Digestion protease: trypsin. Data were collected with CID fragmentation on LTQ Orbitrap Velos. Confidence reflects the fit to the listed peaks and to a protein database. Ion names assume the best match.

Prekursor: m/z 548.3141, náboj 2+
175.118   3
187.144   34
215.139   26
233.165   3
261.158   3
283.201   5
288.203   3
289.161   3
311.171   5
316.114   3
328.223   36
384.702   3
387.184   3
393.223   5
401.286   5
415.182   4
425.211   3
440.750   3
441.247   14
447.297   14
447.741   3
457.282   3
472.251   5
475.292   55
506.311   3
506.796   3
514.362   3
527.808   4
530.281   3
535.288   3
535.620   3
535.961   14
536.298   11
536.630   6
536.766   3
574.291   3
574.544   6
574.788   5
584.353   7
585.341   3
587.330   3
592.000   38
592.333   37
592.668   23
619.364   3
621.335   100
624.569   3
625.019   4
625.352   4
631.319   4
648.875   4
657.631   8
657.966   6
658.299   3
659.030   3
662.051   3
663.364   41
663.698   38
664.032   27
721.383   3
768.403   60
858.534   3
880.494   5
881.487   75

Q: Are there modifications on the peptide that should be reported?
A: No.

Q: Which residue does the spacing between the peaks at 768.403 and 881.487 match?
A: The gap is 113.084, which matches leucine or isoleucine (L/I), residue mass 113.084.

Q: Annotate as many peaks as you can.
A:
y1 +R	175.12
y3 +SY	425.21
y5 +PV	621.34
y5²⁺	311.17
y6 +F	768.40
y6²⁺	384.70
y7 +L	881.49
y7²⁺	441.25
b2 +TL	215.14
b3 +L	328.22
b4 +F	475.29
b4-H2O	457.28
a2	187.14
a4	447.30
LF-CO internal	233.17
LF internal	261.16

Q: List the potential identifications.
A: TLLFPVSYR (prob. 0.95)

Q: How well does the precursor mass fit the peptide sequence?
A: The m/z should be 548.3135 in theory, so the error is +1.1 ppm.

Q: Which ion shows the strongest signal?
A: m/z: 621.335 | Ion: y5 | Description: the last 5 residues (PVSYR), charge 1+

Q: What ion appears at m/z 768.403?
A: The signal at m/z 768.403 corresponds to y6, namely the last 6 residues (FPVSYR), charge 1+.